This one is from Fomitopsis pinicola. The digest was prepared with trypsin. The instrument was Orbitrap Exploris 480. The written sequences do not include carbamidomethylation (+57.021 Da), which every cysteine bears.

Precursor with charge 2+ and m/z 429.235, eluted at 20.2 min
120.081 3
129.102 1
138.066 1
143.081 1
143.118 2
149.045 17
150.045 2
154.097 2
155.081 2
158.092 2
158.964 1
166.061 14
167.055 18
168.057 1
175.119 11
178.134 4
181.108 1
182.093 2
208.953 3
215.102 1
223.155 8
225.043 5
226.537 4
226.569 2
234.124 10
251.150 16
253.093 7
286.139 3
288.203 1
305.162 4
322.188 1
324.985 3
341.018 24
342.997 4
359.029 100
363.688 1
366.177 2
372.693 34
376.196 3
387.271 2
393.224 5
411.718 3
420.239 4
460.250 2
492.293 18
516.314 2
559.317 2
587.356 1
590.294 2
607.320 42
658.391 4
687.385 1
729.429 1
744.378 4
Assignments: [(175.12, "y(1)+ +R"), (322.19, "y(2)+ +F"), (393.22, "y(3)+ +A"), (492.29, "y(4)+ +V"), (607.32, "y(5)+ +D"), (744.38, "y(6)+ +H"), (372.69, "y(6)++"), (251.15, "b(2)+ +LH"), (366.18, "b(3)+ +D"), (158.09, "y(1)-NH3+"), (305.16, "y(2)-NH3+"), (376.20, "y(3)-NH3+"), (590.29, "y(5)-NH3+"), (363.69, "y(6)-H2O++"), (223.16, "a(2)+"), (286.14, "internal DVA"), (120.08, "imm F")]
Suggested sequence: LHDVAFR
Assignment confidence: 0.99
Chemical formula: C39H60N12O10; Intensity explained: 38%; Bond coverage: 6 of 6; Order taken from the database: none
Another precursor seems to contribute: QAAAEVLR/2 at m/z 429.25, with y(2)+ 288.20, y(3)+ 387.27, y(4)+ 516.31, y(6)+ 658.39, y(7)+ 729.43